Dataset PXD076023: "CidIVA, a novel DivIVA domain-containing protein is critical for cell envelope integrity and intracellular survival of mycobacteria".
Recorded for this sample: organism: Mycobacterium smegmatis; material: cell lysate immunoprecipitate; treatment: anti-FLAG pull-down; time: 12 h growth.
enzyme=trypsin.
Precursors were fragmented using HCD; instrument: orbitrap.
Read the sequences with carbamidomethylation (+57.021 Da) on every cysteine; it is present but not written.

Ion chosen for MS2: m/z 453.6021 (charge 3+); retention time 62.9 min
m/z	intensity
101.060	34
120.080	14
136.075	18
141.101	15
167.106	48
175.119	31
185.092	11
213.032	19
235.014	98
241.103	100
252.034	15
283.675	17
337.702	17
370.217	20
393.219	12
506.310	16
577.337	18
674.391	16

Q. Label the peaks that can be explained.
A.
120.080	b2-NH3^2+
175.119	y1
283.675	b5-H2O^2+
337.702	y6^2+
370.217	b3
393.219	y3
506.310	y4
577.337	y5
674.391	y6

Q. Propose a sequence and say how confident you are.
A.
1. RVNLTTPALFAR, 99%

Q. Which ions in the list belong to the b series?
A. b3.

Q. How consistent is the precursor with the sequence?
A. The theoretical m/z is 453.6016, which gives an error of +1.1 ppm.

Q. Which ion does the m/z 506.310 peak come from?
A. Ion: y4. m/z: 506.310. Corresponds to the last 4 residues (LFAR), charge 1+.